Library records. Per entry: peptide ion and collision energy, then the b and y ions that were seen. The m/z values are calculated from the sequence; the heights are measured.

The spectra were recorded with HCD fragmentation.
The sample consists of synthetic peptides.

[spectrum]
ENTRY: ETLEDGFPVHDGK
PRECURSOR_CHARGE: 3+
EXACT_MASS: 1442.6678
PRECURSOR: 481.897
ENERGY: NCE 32
# peak_mz,Abundance %,ion
147.113,3,y1
204.134,19,y2
228.614,2,y4(2+)
231.098,6,b2
319.161,11,y3
326.674,40,y6(2+)
344.182,1,b3
400.208,4,y7(2+)
428.719,3,y8(2+)
456.220,35,y4
486.233,8,y9(2+)
550.754,4,y10(2+)
555.289,12,y5
607.296,2,y11(2+)
652.341,100,y6
799.410,3,y7
856.431,7,y8
971.458,7,y9
1100.501,2,y10

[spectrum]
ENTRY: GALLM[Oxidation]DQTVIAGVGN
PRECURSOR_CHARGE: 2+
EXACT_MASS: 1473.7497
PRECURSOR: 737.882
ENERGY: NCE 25
# peak_mz,Abundance %,ion
129.066,2,b2
133.061,41,y1
190.082,100,y2
242.150,32,b3
289.151,20,y3
346.172,48,y4
355.234,8,b4
417.209,79,y5
502.269,13,b5
530.293,61,y6
617.296,9,b6
629.362,8,y7
730.409,5,y8
745.355,9,b7
846.403,9,b8
858.468,3,y9
945.471,53,b9
1058.555,41,b10
1129.592,22,b11
1186.614,67,b12
1285.682,15,b13
1342.703,6,b14

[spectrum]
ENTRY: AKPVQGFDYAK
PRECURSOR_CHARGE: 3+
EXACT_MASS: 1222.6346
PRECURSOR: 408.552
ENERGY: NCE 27
# peak_mz,Abundance %,ion
147.113,23,y1
198.634,2,b4(2+)
200.139,27,b2
218.150,32,y2
248.624,1,y4(2+)
262.663,6,b5(2+)
291.174,4,b6(2+)
297.192,3,b3
322.158,7,y5(2+)
381.213,44,y3
396.261,12,b4
496.240,66,y4
512.759,13,y9(2+)
524.319,1,b5
576.806,12,y10(2+)
581.341,6,b6
643.309,18,y5
700.330,100,y6
828.389,9,y7
843.436,1,b8
927.457,4,y8

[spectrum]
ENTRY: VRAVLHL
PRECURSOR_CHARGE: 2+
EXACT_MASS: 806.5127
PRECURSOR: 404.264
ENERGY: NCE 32
# peak_mz,Abundance %,ion
132.102,4,y1
256.177,2,b2
269.161,17,y2
327.214,3,b3
338.716,11,b6(2+)
382.245,2,y3
426.282,20,b4
539.366,100,b5
552.350,2,y5
676.425,8,b6

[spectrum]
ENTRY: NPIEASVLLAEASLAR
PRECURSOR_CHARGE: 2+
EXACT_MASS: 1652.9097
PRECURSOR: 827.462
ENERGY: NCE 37
# peak_mz,Abundance %,ion
175.119,28,y1
212.103,31,b2
246.156,7,y2
325.187,69,b3
359.240,6,y3
446.272,10,y4
454.230,38,b4
517.309,44,y5
525.267,16,b5
612.299,6,b6
646.352,23,y6
711.367,3,b7
717.389,62,y7
824.451,3,b8
830.473,68,y8
943.557,100,y9
1042.625,41,y10
1129.658,80,y11
1200.695,88,y12
1329.737,98,y13
1442.821,17,y14

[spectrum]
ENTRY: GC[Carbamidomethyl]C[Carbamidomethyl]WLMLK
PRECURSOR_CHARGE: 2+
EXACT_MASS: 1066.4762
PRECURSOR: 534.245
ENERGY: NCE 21
# peak_mz,Abundance %,ion
147.113,23,y1
218.059,44,b2
260.197,18,y2
378.090,17,b3
391.237,25,y3
425.719,13,y6(2+)
504.321,12,y4
505.735,15,y7(2+)
677.253,9,b5
690.401,24,y5
808.294,11,b6
850.431,100,y6

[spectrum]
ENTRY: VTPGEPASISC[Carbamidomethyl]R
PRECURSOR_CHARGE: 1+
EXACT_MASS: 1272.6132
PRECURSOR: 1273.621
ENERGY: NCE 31
# peak_mz,Abundance %,ion
175.119,13,y1
335.150,5,y2
422.182,6,y3
535.266,4,y4
622.298,7,y5
652.330,6,b7
739.362,4,b8
790.388,100,y7
852.446,6,b9
919.430,3,y8
1073.504,19,y10
1099.509,4,b11

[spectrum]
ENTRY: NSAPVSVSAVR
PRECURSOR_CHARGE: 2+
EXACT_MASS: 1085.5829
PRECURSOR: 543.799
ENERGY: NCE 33
# peak_mz,Abundance %,ion
175.119,5,y1
202.082,38,b2
273.119,20,b3
345.224,2,y3
407.743,26,y8(2+)
432.257,8,y4
443.261,3,y9(2+)
531.325,5,y5
618.357,31,y6
717.425,10,y7
814.478,100,y8
885.515,9,y9

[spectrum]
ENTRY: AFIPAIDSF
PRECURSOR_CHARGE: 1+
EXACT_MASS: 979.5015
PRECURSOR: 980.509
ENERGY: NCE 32
# peak_mz,Abundance %,ion
166.086,2,y1
219.113,28,b2
253.118,14,y2
332.197,13,b3
368.145,6,y3
429.250,6,b4
481.229,8,y4
500.287,26,b5
552.266,3,y5
649.319,100,y6
762.403,8,y7

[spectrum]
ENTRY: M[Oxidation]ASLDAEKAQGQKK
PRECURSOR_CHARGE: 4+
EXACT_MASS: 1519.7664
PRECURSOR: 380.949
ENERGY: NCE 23
# peak_mz,Abundance %,ion
147.113,8,y1
219.080,14,b2
230.648,3,y4(2+)
263.164,5,y7(3+)
275.208,6,y2
306.112,5,b3
329.858,86,y9(3+)
330.195,37,y6(2+)
368.200,53,y10(3+)
394.243,31,y7(2+)
405.895,18,y11(3+)
419.196,3,b4
434.905,35,y12(3+)
458.584,15,y13(3+)
458.764,44,y8(2+)
460.288,10,y4
494.283,64,y9(2+)
534.223,10,b5
551.796,100,y10(2+)
588.346,5,y5
608.338,22,y11(2+)
651.854,12,y12(2+)
659.383,5,y6